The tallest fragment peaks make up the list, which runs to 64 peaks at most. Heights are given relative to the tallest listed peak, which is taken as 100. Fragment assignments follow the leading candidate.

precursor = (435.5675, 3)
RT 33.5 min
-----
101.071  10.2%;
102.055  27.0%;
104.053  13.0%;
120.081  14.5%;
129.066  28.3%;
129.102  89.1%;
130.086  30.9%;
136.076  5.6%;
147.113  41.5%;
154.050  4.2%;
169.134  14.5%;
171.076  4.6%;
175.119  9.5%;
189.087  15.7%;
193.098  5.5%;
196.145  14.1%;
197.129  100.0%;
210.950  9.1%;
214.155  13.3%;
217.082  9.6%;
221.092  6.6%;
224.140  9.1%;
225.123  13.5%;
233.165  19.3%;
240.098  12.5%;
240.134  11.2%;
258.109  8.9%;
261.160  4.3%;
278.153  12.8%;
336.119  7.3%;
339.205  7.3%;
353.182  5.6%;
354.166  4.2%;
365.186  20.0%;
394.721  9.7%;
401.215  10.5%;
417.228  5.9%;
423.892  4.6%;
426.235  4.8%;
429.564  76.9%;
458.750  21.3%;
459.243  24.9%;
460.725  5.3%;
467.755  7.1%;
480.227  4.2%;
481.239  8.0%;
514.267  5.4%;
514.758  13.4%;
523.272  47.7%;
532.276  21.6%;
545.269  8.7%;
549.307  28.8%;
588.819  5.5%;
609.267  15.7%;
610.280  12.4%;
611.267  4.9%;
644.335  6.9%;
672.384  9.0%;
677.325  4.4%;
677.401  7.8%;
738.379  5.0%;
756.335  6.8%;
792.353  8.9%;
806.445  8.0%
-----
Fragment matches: y1 +K at 147.11 | y2 +M at 278.15 | y3 +S at 365.19 | y5 +LA at 549.31 | y6 +K at 677.40 | y6²⁺ at 339.21 | y7 +E at 806.45 | y8²⁺ +Q at 467.76 | y9²⁺ +E at 532.28 | y10²⁺ +I at 588.82 | y1-H2O at 129.10 | y1-NH3 at 130.09 | y7-H2O²⁺ at 394.72 | y8-H2O²⁺ at 458.75 | y8-NH3²⁺ at 459.24 | y9-H2O²⁺ at 523.27 | b2-H2O at 224.14 | b2-NH3 at 225.12 | b3-H2O at 353.18 | b3-NH3 at 354.17 | b4-H2O at 481.24 | b5-H2O at 610.28 | b5-NH3 at 611.27 | b6-H2O at 738.38 | b7-H2O²⁺ at 426.24 | a1 at 101.07 | a2 at 214.16 | precursor-H2O³⁺ at 429.56 | internal-EQ-H2O at 240.10 | internal-EQ at 258.11 | E immonium at 102.06 | M immonium at 104.05
Putative peptide: QIEQEKLASMK (confidence 0.99)
Calculated monoisotopic mass: 1303.6806 Da | Explained intensity: 61% | Bond coverage: 9 of 10 | Taxon: Homo sapiens | Measured neutral mass: 1303.681 Da | Stretches of unproven order: L7-A8

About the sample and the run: The sample is from Homo sapiens. Experimental condition: strain: K562; material: nuclear fraction; extract: total protein; method: nanoLC-MS/MS Q Exactive Plus, data-dependent. The digesting enzyme was trypsin. Precursor fragmentation: HCD.